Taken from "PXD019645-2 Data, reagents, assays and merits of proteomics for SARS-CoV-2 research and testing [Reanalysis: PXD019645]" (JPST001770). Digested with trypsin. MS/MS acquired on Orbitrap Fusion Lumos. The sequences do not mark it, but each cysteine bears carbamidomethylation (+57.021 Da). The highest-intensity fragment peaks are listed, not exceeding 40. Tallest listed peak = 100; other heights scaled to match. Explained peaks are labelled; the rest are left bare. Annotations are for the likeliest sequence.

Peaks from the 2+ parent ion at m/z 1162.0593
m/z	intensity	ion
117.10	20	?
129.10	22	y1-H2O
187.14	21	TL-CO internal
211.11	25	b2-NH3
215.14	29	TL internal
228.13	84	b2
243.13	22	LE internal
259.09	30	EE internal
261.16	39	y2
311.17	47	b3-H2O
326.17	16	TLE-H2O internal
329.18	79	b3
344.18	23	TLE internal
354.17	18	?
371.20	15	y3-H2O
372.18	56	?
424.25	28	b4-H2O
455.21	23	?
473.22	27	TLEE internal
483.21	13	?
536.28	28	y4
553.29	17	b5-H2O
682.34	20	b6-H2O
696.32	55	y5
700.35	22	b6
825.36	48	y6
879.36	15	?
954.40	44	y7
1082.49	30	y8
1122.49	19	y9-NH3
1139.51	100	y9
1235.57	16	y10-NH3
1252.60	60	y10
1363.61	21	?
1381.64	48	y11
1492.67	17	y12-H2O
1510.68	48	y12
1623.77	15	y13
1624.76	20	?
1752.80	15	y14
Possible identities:
1. VQTLEELEELGKEECFQNK (0.99)
Chemical formula: C99H159N25O37S
Theoretical neutral mass: 2322.1049 Da
Precursor error: -0.4 ppm
Bonds covered: 14 of 18
Observed mass: 2322.104 Da